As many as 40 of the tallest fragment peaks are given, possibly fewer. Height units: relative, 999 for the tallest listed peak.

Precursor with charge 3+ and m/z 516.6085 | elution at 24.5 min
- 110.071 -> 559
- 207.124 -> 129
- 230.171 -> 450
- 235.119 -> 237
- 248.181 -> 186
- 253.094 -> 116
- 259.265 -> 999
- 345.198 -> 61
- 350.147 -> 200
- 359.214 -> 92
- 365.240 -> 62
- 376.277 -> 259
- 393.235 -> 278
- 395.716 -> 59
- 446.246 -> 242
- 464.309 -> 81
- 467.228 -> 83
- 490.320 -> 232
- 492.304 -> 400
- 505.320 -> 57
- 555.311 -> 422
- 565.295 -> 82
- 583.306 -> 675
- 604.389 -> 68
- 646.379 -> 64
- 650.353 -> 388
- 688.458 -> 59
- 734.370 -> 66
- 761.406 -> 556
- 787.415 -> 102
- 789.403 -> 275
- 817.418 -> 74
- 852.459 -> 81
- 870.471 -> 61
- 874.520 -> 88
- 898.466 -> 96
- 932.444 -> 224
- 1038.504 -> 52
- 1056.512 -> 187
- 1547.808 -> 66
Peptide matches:
* (tmt)-YVPGN(deam)HC(cam)NK(tmt) (99%)
Modifications: a TMT 6/10/11-plex tag on the N-terminus, deamidation on N5, carbamidomethylation on C7 and a TMT 6/10/11-plex tag on K9 | Mass error: +4.4 ppm | Matched intensity: 45% | Cleavages seen: 7 of 8 | From protein: Bis(5'-nucleosyl)-tetraphosphatase PrpE [asymmetrical] (prpE, O31614) | Residues: 71-79
Matched peaks:
110.071,H immonium
761.406,b5
230.171,intact tag
492.304,b2
650.353,y3
393.235,b1
376.277,y1
490.320,y2
1056.512,y7
787.415,y4
898.466,b6
464.309,a2
1547.808,p
646.379,b4
365.240,a1
870.471,a6

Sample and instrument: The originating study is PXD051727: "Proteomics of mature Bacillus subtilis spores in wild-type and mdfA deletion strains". Sampled organism(s): Bacillus subtilis PY79. Proteolytic enzyme: trypsin. Mass spectrometer: Orbitrap Fusion.